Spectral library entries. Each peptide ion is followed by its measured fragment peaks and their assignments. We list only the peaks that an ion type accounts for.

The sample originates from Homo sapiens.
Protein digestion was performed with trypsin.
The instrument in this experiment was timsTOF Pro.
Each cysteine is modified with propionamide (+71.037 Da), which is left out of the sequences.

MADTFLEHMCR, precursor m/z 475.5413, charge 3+
221.130 206 internal-TF-CO
249.123 53 internal-TF
290.119 42 a3
318.106 62 b3
332.141 58 y2-NH3
346.140 209 internal-DTF-H2O
349.167 199 y2
364.153 42 internal-DTF
373.657 110 y5++
430.197 59 y6++
463.174 130 y3-NH3
480.206 446 y3
494.731 50 y7-H2O++
503.732 76 y7++
554.257 170 y8++
600.239 72 y4-NH3
611.776 151 y9++
617.266 999 y4
647.293 165 y10++
728.293 142 y5-H2O
729.287 161 y5-NH3
746.307 957 y5
841.375 63 y6-H2O
842.367 65 y6-NH3
859.389 834 y6
1006.452 222 y7
Confidence: 99%

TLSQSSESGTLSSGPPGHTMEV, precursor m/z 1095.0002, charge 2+
489.271 284 a5
517.260 349 b5
616.273 473 y5
803.347 390 b8-NH3
867.409 969 y8
871.404 372 y18-H2O++
924.430 349 y9
944.419 437 y19++
961.417 650 b10-NH3
971.944 402 b20++
987.926 355 y20++
1011.473 367 y10
1073.496 266 b11-H2O
1086.011 301 precursor-H2O++
1086.496 810 precursor-NH3++
1086.519 437 precursor-H2O++ iso1
1098.490 999 y11
1178.561 301 b12
1211.566 355 y12
1248.563 290 b13-NH3
1305.592 272 b14-NH3
1312.639 331 y13
1369.643 449 y14
1456.673 254 y15
Confidence: 99%

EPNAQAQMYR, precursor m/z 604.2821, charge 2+
321.157 42 y2-NH3
323.136 612 b3-H2O
338.184 231 y2
394.173 307 b4-H2O
411.200 111 internal-PNAQ
412.185 40 b4
469.224 320 y3
522.232 118 b5-H2O
539.761 148 y9++
540.251 35 b5
580.256 136 y4-NH3
593.270 85 b6-H2O
597.283 447 y4
651.295 61 y5-NH3
668.319 999 y5
779.353 276 y6-NH3
796.377 625 y6
850.393 59 y7-NH3
867.415 312 y7
981.455 227 y8
Confidence: 99%

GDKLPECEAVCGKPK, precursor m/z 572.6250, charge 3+
244.166 126 y2
283.141 94 b3-H2O
301.150 59 b3
304.098 94 internal-EC
351.705 68 y6++
360.171 251 internal-CGK
372.258 80 y3
396.224 255 b4-H2O
414.234 477 b4
429.280 240 y4
457.222 42 internal-CGKP
463.211 39 b8-H2O++
483.293 71 a5
507.732 39 b9++
511.293 39 b5
514.233 45 internal-LPEC
530.189 298 internal-PECE
538.764 56 y9++
601.231 220 internal-PECEA
603.287 94 y10++
603.328 999 y5
612.335 79 a6
622.321 37 b6-H2O
640.331 295 b6
651.812 441 y11++
700.297 118 internal-PECEAV
702.396 616 y6
708.353 142 y12++
773.432 484 y7
814.385 108 b7
902.477 202 y8
943.421 180 b8
1014.455 221 b9
1076.524 113 y9
Confidence: 99%